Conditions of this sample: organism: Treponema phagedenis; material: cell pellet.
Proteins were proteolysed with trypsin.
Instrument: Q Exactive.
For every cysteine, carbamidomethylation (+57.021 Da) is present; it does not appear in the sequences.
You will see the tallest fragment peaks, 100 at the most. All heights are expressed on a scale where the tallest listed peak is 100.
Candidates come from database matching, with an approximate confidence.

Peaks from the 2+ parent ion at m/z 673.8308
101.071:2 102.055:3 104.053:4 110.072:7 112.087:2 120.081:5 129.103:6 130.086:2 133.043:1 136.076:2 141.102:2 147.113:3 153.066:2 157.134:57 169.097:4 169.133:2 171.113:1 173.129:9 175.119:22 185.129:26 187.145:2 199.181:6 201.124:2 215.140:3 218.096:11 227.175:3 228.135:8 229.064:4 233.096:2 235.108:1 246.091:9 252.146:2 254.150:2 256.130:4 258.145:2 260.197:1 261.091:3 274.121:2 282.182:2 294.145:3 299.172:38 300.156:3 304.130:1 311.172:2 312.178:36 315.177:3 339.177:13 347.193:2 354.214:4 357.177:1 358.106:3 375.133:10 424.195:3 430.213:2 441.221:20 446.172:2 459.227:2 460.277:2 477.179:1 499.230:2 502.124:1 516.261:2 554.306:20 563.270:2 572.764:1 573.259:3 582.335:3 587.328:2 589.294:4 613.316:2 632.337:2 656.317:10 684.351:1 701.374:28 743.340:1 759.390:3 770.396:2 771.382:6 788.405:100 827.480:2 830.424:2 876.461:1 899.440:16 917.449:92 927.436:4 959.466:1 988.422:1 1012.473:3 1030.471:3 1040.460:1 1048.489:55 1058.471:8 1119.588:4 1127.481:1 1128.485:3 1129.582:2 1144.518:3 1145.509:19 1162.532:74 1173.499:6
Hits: no peptide assigned
Neutral mass: 1345.647 Da